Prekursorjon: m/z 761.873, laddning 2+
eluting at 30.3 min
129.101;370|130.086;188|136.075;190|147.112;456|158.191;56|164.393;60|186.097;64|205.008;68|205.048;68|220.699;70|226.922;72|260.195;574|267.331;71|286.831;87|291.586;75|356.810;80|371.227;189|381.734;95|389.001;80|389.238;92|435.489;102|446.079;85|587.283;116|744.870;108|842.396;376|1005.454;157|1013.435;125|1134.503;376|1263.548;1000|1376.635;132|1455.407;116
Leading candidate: ALREENEYEELK (90%)
Modifications: none
Calculated mass: 1521.7311 Da
Matched intensity: 72%
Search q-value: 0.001
Protein match: Guanine-nucleotide exchange factor YEL1 (YEL1, P34225)
Precursor neutral mass: 1521.731 Da
Order not shown by the fragments: A1-E7
Peaks accounted for: 129.10 y1-H2O, 130.09 y1-NH3, 136.08 immonium Y, 147.11 y1, 260.20 y2, 371.23 y3-H2O, 389.24 y3, 842.40 b7, 1005.45 b8, 1134.50 b9, 1263.55 b10, 1376.64 b11

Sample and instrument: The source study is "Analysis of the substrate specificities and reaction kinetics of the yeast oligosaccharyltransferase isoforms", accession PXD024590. The specimen is from Saccharomyces cerevisiae. Conditions of this sample: strain: BY4742 derivative; material: purified oligosaccharyltransferase complex; genotype: OST3 complex only (ost6 deletion, OST3 overexpression, OST4-1D4 tag); extract: tryptic peptides, EndoH deglycosylated. The proteins underwent trypsin digestion. The spectra come from Q Exactive, and fragmentation was by HCD.